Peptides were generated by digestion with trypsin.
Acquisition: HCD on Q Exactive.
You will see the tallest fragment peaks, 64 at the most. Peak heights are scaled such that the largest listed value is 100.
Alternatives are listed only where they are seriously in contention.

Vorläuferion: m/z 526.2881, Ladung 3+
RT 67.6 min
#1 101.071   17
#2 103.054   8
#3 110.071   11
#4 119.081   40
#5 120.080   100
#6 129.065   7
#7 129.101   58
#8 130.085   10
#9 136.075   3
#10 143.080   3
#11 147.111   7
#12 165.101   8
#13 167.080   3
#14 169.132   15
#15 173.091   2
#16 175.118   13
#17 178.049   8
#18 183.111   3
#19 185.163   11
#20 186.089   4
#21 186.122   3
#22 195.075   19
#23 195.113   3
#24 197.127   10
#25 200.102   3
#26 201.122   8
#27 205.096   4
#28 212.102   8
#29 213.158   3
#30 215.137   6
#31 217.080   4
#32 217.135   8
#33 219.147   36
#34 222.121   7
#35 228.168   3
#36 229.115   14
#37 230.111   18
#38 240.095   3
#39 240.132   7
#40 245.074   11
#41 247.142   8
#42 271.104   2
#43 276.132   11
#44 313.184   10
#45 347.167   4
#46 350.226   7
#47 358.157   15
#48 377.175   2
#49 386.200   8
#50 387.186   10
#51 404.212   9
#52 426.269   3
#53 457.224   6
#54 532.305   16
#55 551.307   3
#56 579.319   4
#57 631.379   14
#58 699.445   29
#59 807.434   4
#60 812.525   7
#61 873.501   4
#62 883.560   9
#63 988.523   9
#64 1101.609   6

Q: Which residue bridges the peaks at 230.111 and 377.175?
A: It works out to 147.064, which fits phenylalanine (F) (residue mass 147.068).

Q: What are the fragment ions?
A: 147.11: y1, 404.21: y3, 532.31: y4, 631.38: y5, 873.50: y7, 988.52: y8, 1101.61: y9, 551.31: y9²⁺, 230.11: b2, 377.18: b3, 129.10: y1-H2O, 130.09: y1-NH3, 386.20: y3-H2O, 387.19: y3-NH3, 212.10: b2-H2O, 358.16: int(LDE), 457.22: int(VLDE), 101.07: imm(Q), 120.08: imm(F)

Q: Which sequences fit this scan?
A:
1. TQFVLDELVKQEK (prob. 99%)

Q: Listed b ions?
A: b2 and b3.